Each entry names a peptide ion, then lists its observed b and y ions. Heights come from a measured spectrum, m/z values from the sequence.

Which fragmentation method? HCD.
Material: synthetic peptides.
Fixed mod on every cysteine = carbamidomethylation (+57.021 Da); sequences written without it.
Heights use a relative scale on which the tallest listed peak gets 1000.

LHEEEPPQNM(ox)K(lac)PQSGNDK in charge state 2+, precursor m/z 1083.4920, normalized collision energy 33
251.150 | 1000 b2
745.348 | 657 y7
380.193 | 503 b3
638.278 | 400 b5
1528.706 | 351 y13
520.236 | 327 y5
509.235 | 238 b4
764.857 | 139 y13 2+
735.331 | 135 b6
945.464 | 114 y8
147.113 | 99 y1
433.204 | 96 y4

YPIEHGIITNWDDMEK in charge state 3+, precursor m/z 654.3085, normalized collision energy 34
637.250 | 1000 y5
823.329 | 823 y6
1038.420 | 757 y8
899.427 | 748 y15 2+
937.372 | 666 y7
522.223 | 638 y4
407.196 | 501 y3
147.113 | 372 y1
276.155 | 288 y2
729.838 | 278 y12 2+
923.499 | 248 b8
850.901 | 211 y14 2+
261.123 | 194 b2
1138.589 | 88 b10
462.253 | 76 b8 2+
794.359 | 74 y13 2+
777.865 | 55 b13 2+
1024.546 | 48 b9
374.207 | 38 b3
503.250 | 29 b4

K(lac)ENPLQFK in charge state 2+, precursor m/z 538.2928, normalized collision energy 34
632.377 | 1000 y5
746.420 | 795 y6
444.209 | 497 b3
294.181 | 445 y2
330.166 | 441 b2
875.462 | 429 y7
147.113 | 401 y1
422.240 | 315 y3
535.324 | 148 y4
541.262 | 81 b4
654.346 | 71 b5
782.404 | 34 b6
929.473 | 23 b7
316.692 | 16 y5 2+

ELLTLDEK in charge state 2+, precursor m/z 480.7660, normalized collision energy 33
605.314 | 1000 y5
718.398 | 566 y6
276.155 | 539 y2
391.182 | 517 y3
504.266 | 472 y4
243.134 | 219 b2
147.113 | 200 y1
831.482 | 25 y7
359.703 | 13 y6 2+
356.218 | 11 b3

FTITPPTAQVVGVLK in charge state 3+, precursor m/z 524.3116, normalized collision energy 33
515.355 | 1000 y5
614.424 | 777 y6
554.840 | 767 y11 2+
416.287 | 657 y4
249.123 | 584 b2
260.197 | 521 y2
742.482 | 426 y7
813.519 | 407 y8
463.255 | 366 b4
147.113 | 275 y1
1011.620 | 206 y10
914.567 | 203 y9
560.308 | 146 b5
758.408 | 140 b7
1108.672 | 131 y11
506.314 | 98 y10 2+
359.265 | 92 y3
957.504 | 90 b9
829.445 | 80 b8
258.181 | 63 y5 2+
362.207 | 39 b3
371.745 | 33 y7 2+

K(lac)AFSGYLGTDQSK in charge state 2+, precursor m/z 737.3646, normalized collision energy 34
1202.569 | 1000 y11
635.299 | 945 y6
272.160 | 918 b2
1055.500 | 832 y10
419.229 | 831 b3
968.468 | 593 y9
748.384 | 591 y7
1273.606 | 347 y12
477.230 | 286 y4
362.203 | 247 y3
911.447 | 222 y8
578.278 | 181 y5
234.145 | 167 y2
147.113 | 110 y1
726.346 | 53 b6
506.261 | 51 b4
896.451 | 46 b8
563.282 | 25 b5
839.430 | 15 b7

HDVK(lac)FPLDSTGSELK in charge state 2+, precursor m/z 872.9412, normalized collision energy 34
253.093 | 1000 b2
1046.536 | 889 y10
147.113 | 847 y1
699.346 | 530 b5
552.278 | 479 b4
352.162 | 380 b3
721.373 | 369 y7
1193.605 | 319 y11
836.400 | 157 y8
533.293 | 141 y5
260.197 | 133 y2

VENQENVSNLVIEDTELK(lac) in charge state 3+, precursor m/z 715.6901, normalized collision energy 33
919.462 | 1000 y7
806.378 | 473 y6
1018.530 | 434 y8
714.305 | 244 b6
813.374 | 192 b7
1127.533 | 177 b10
229.118 | 174 b2
1014.449 | 133 b9
110.071 | 109 y1 2+
471.220 | 95 b4
343.161 | 81 b3
1131.614 | 79 y9
900.406 | 60 b8
1332.689 | 51 y11
600.262 | 49 b5
1245.657 | 47 y10

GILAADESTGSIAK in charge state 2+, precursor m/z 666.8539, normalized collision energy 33
978.474 | 1000 y10
1049.511 | 861 y11
907.437 | 673 y9
284.197 | 597 b3
171.113 | 452 b2
147.113 | 423 y1
663.367 | 304 y7
792.410 | 284 y8
1162.595 | 239 y12
576.335 | 154 y6
218.150 | 137 y2
475.287 | 128 y5
355.234 | 123 b4
418.266 | 71 y4
331.234 | 66 y3
426.271 | 23 b5
454.222 | 13 y9 2+

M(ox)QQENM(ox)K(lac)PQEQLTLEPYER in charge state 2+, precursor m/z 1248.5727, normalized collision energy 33
564.278 | 1000 y4
1502.749 | 750 y12
693.320 | 306 y5
907.452 | 206 y7
175.119 | 203 y1
1020.536 | 152 y8
276.101 | 131 b2
1148.595 | 127 y9
1702.865 | 119 y13
404.160 | 105 b3
806.404 | 94 y6
533.202 | 71 b4
794.281 | 58 b6
1277.637 | 42 y10